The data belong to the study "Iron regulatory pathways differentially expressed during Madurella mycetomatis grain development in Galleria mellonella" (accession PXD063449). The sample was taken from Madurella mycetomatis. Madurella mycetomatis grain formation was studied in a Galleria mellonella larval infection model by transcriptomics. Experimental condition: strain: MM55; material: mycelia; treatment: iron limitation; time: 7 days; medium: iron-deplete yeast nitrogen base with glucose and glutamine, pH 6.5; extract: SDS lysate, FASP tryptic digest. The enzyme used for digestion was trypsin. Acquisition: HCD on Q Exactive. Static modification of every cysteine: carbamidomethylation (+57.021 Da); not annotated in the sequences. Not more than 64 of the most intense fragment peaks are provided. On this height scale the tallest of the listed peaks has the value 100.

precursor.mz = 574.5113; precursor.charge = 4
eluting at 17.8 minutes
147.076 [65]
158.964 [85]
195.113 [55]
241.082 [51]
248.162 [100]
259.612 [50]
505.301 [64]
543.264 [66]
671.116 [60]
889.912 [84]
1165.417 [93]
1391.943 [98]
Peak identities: 248.162 y2+, 505.301 y4+, 147.076 a2+
Ranked matches:
1. SSDKDAQSEQNQEEDVEKTK (confidence 0.60)